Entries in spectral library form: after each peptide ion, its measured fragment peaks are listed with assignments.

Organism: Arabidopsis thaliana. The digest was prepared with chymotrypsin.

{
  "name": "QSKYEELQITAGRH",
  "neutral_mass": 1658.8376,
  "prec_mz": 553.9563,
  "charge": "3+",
  "mz": [242.142,369.178,369.199,387.212,404.227,437.202,440.202,440.235,490.230,494.738,499.300,506.251,517.311,523.275,524.261,535.239,541.237,541.284,547.268,550.253,551.269,599.270,610.319,618.274,628.328,628.343,634.288,636.311,636.351,645.376,654.368,664.342,665.276,729.310,747.322,748.292,764.405,765.340,765.395,782.408,782.427,791.396,815.380,832.420,833.398,834.416,843.389,844.400,850.436,859.358,860.405,878.429,893.398,895.460,978.492,988.469,989.487,1006.481,1183.599,1203.602,1444.758,1531.791,1624.800,1641.827],
  "y": [26,32,79,27,155,46,30,270,43,49,28,106,113,31,36,31,54,999,54,39,72,57,38,124,31,72,89,70,67,27,660,30,30,77,344,32,43,212,217,84,213,39,26,50,42,43,63,71,72,42,318,196,28,109,56,183,27,286,45,85,64,165,93,104],
  "ion": ["","","y3","","","","","y4","b4-NH3","b8-H2O^2","","","","y5-H2O","y5-NH3","internal YEEL","","y5","","internal KYEE","","","","","","","","","y6-H2O","","y6","","","","b6-H2O","","y7-H2O","b6","y7-NH3","","y7","","","","","","","","a7","","b7-H2O","b7","","","a8","b8-H2O","","b8","","b10-NH3","y12","y13","",""]
}
P(correct): 99%

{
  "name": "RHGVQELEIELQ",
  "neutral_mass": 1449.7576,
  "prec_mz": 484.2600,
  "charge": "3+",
  "mz": [225.122,243.130,290.171,290.658,351.196,354.166,372.172,384.203,385.221,394.572,396.729,402.216,410.727,412.229,422.262,423.259,425.194,434.196,442.767,445.477,450.259,454.273,468.266,475.216,475.738,504.297,514.228,515.775,522.806,527.286,530.212,530.710,547.776,549.227,553.632,558.303,558.337,573.286,578.314,579.937,587.801,588.807,596.311,622.347,653.332,679.367,707.357,752.481,820.444,820.449,842.260,906.503,921.482,921.490,949.487,949.524,950.435,950.473,1062.562,1163.612,1163.619,1191.618,1192.575,1192.617],
  "y": [20,23,26,16,27,25,23,26,16,16,56,15,74,37,15,25,17,17,15,17,75,16,34,28,76,16,20,21,19,28,19,22,23,23,23,20,17,17,123,22,15,19,84,16,19,55,440,16,119,128,16,16,73,39,999,16,22,77,97,36,22,60,16,202],
  "ion": ["","y2-NH3","","","","","y3-NH3","","","","","b7-NH3^2","b7^2","","a4","","","","","","b4","","","","","","","","","","","","","","","","","","b5","","b10-NH3^2","","b10^2","","","a6","b6","","b7","","","","","a8","b8","","","","b9","","a10","b10","",""]
}
P(correct): 99%